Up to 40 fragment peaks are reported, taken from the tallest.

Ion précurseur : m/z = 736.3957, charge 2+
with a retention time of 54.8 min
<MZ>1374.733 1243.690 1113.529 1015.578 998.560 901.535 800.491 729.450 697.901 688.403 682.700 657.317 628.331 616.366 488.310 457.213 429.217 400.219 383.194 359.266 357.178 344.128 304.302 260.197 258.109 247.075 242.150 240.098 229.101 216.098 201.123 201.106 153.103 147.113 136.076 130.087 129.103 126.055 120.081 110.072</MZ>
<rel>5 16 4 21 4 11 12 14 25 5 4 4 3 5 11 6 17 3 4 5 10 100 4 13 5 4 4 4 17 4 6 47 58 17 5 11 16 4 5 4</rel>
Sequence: PMDINTALQEVLK (very strong, 99%)
Error: +1.1 ppm; Intensity explained: 75%; Bond coverage: 12 of 12; From protein: 40S ribosomal protein S12 (A0A913WST4); Location: 17-29; Taxon: Exaiptasia diaphana; Observed mass: 1470.777 Da; Termini: one end was not made by the enzyme
Explained peaks:
* 129.103 = y1-H2O
* 130.087 = y1-NH3
* 147.113 = y1
* 201.106 = a2
* 216.098 = NT internal
* 229.101 = b2
* 240.098 = QE-H2O internal
* 242.150 = LQ internal
* 247.075 = MD internal
* 258.109 = QE internal
* 260.197 = y2
* 344.128 = b3
* 357.178 = QEV internal
* 359.266 = y3
* 400.219 = INTA internal
* 429.217 = a4
* 457.213 = b4
* 488.310 = y4
* 616.366 = y5
* 729.450 = y6
* 800.491 = y7
* 901.535 = y8
* 998.560 = y9-NH3
* 1015.578 = y9
* 1113.529 = b10
* 1243.690 = y11
* 1374.733 = y12

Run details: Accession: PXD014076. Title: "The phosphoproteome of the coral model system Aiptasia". Sample organism: Exaiptasia diaphana. Recorded for this sample: material: whole anemones; extract: TiO2 phosphopeptide enrichment after high pH fractionation. The protease used was trypsin. Fragmented by HCD.